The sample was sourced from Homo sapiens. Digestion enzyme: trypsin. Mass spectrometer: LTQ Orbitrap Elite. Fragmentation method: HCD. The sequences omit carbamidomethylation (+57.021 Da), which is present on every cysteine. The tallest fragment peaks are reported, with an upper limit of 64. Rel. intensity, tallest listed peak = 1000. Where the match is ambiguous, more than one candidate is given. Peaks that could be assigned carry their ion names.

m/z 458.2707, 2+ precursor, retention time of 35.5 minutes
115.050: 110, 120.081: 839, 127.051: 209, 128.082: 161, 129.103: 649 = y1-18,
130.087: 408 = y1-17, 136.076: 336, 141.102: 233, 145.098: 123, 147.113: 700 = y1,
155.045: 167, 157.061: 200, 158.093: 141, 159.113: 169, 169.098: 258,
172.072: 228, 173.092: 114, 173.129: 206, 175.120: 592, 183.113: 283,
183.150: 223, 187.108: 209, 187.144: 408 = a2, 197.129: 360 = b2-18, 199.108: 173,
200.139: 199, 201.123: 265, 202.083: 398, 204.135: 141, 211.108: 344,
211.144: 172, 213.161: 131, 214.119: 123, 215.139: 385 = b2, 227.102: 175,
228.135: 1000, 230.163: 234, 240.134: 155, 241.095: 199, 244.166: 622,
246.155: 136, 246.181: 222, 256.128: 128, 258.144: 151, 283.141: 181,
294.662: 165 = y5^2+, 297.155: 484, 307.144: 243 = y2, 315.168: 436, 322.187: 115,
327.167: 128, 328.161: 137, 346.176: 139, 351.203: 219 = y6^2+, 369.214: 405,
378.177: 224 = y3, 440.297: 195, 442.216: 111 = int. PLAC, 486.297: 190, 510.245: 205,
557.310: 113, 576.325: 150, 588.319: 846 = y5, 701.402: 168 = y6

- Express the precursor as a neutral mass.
  Mass (neutral) 914.527 Da, computed as (m/z − 1.00728) × 2.

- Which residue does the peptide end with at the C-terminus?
  Lysine (K).

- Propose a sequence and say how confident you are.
  ITIPLACK, 0.98

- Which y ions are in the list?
  y1, y2, y3, y5 and y6.

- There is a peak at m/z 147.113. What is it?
  The ion y1 gives the peak at m/z 147.113; it corresponds to the last residue (K), charge 1+.

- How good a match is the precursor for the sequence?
  A theoretical m/z of 458.2702 puts the error at +1.0 ppm.

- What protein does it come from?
  Sphingosine-1-phosphate phosphatase 1 (SGPP1, Q9BX95), residues 386 to 393.